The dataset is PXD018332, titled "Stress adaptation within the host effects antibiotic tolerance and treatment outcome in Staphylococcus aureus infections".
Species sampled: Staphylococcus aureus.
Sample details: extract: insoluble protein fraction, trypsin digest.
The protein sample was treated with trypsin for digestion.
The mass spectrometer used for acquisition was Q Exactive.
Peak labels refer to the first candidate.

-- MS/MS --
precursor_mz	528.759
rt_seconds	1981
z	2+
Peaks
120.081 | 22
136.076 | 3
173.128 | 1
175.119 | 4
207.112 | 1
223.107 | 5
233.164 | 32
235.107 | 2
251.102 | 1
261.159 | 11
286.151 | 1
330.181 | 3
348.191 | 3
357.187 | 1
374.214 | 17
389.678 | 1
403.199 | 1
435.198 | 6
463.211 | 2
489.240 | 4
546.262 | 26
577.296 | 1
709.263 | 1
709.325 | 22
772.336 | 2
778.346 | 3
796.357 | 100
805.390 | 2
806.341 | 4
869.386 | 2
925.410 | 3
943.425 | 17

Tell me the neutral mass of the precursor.
Evaluating 2 × (m/z − 1.00728) gives 1055.503 Da.

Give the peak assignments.
120.081 is imm F; 136.076 is imm Y; 175.119 is y1; 207.112 is FS-CO internal; 223.107 is SY-CO internal; 233.164 is a2; 235.107 is FS internal; 251.102 is SY internal; 261.159 is b2; 286.151 is y2-NH3; 330.181 is b3-H2O; 348.191 is b3; 357.187 is y3-NH3; 374.214 is y3; 389.678 is y7-H2O^2+; 463.211 is y8-H2O^2+; 489.240 is y4; 546.262 is y5; 709.325 is y6; 778.346 is y7-H2O; 796.357 is y7; 925.410 is y8-H2O; 943.425 is y8

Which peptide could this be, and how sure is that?
LFSYGDAQR
Confidence: almost certain

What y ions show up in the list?
y1, y3, y4, y5, y6, y7 and y8.

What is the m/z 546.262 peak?
The ion y5 accounts for m/z 546.262: the last 5 residues (GDAQR), charge 1+.

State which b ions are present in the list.
b2 and b3.